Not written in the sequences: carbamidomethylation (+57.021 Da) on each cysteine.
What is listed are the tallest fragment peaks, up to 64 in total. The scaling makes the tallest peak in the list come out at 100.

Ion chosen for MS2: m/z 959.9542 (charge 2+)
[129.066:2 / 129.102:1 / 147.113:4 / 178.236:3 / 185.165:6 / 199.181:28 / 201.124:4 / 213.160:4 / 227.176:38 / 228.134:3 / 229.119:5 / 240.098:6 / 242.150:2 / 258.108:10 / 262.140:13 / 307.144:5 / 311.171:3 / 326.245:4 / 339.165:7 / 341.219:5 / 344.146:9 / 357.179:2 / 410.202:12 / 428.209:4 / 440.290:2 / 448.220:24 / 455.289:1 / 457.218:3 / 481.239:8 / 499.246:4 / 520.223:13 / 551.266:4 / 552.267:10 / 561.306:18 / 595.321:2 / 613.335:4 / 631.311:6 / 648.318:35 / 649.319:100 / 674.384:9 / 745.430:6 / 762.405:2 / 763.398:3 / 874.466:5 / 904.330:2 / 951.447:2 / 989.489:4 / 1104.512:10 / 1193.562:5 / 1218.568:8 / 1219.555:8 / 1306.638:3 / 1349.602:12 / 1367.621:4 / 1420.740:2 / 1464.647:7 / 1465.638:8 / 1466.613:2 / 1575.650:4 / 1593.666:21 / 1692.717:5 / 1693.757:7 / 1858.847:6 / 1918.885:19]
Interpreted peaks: 147.113: y1, 262.140: y2, 448.220: y3, 561.306: y4, 674.384: y5, 745.430: y6, 874.466: y7, 989.489: y8, 1104.512: y9, 1218.568: y10, 1349.602: y11, 1464.647: y12, 1593.666: y13, 1692.717: y14, 227.176: b2, 326.245: b3, 455.289: b4, 129.102: y1-H2O, 1575.650: y13-H2O, 199.181: a2, 951.447: precursor-NH3++, 344.146: int. VED
Sequence: ILVEDMNDDEALLWDK, probability 99%
PTMs: none
Elemental formula: C84H131N19O30S
Calculated monoisotopic mass: 1917.9030 Da
Error: -4.8 ppm
Bond coverage: 14 of 15
Organism: Trichoplusia ni
Measured neutral mass: 1917.894 Da
Stretches of unproven order: none

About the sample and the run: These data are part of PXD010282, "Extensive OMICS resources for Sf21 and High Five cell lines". Species listed for the study: Spodoptera frugiperda and Trichoplusia ni. For digestion, trypsin was used. The peak lists were processed by MaxQuant, which moves fragments of known charge to their 1+ m/z.